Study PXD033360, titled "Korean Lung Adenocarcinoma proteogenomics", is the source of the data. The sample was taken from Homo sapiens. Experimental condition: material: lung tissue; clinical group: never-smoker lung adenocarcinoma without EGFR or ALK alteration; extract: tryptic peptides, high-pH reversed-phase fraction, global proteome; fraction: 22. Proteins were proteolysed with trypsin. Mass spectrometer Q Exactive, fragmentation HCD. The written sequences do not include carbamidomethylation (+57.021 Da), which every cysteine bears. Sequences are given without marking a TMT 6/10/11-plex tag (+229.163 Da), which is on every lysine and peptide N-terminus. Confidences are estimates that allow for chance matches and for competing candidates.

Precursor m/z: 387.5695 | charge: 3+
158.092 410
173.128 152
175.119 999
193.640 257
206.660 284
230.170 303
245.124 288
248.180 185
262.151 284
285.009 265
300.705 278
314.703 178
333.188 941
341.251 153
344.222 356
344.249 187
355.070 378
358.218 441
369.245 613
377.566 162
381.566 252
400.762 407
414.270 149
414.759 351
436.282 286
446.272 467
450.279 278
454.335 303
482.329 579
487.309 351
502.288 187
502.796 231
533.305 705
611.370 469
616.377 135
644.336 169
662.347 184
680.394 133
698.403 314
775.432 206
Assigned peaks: 175.12 [y(1) +R], 262.15 [y(2) +S], 333.19 [y(3) +A], 446.27 [y(4) +L], 533.31 [y(5) +S], 662.35 [y(6) +E], 775.43 [y(7) +L], 193.64 [b(1)^2 +R], 314.70 [b(3)^2 +LE], 358.22 [b(4)^2 +S], 414.76 [b(5)^2 +L], 450.28 [b(6)^2 +A], 158.09 [y(1)-NH3], 245.12 [y(2)-NH3], 644.34 [y(6)-H2O], 482.33 [b(2)-NH3], 611.37 [b(3)-NH3], 698.40 [b(4)-NH3], 381.57 [p-H2O^3], 230.17 [whole tag]
Possible identities:
- RLESLASR (prob. 99%)
Modified residues: only the fixed ones
Formula: C46[13C]4H90N15[15N]O15
Monoisotopic mass: 1159.6876 Da
Share of listed intensity explained: 61%
Backbone bonds with an ion: 7 of 7
Source protein: Unconventional myosin-XVIIIa (MYO18A, Q92614)
Residues: 1840-1847
Neutral mass: 1159.687 Da